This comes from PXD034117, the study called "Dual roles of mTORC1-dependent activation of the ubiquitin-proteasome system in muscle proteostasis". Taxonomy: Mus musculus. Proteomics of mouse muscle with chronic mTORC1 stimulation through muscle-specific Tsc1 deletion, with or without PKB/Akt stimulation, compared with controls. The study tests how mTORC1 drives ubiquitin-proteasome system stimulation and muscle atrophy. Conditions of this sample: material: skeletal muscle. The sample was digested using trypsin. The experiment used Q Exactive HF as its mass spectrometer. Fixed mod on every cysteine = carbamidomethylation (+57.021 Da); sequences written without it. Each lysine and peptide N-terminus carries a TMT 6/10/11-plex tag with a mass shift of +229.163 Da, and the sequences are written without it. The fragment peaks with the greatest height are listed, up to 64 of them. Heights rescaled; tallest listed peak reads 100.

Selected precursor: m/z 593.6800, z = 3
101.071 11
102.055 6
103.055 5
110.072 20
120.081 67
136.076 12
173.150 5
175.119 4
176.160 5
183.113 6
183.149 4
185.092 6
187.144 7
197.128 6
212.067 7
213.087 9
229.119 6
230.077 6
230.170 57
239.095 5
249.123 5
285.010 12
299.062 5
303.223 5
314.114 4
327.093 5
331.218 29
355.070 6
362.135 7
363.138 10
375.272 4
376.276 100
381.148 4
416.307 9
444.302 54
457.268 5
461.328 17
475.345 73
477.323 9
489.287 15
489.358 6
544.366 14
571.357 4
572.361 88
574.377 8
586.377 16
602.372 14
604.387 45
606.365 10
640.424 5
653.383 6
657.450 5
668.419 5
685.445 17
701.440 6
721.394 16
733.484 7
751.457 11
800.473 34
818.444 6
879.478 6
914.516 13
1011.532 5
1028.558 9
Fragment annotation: Imm-Q at 101.07, Imm-E at 102.06, Imm-F at 120.08, internal-LD at 229.12, internal-DN at 230.08, tag ion at 230.17, a1 at 303.22, b1 at 331.22, y1 at 376.28, a2 at 416.31, b2 at 444.30, y2 at 475.35, a3 at 544.37, b3 at 572.36, y3-H2O at 586.38, y3 at 604.39, a4 at 657.45, b4-NH3 at 668.42, b4 at 685.45, y4 at 751.46, b5 at 800.47, b6 at 914.52, b7-NH3 at 1011.53, b7 at 1028.56
Suggested sequence: TLQLDNNFEVK (prob. 0.90)
Modified residues: only the fixed ones; Elemental formula: C74[13C]8H133N17[15N]2O24; Backbone bonds with an ion: 10 of 10; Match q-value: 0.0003; Source protein: Pre-mRNA-processing factor 19 (Prpf19, Q99KP6); Location: 429-439; Protein's organism: Mus musculus; Precursor neutral mass: 1778.018 Da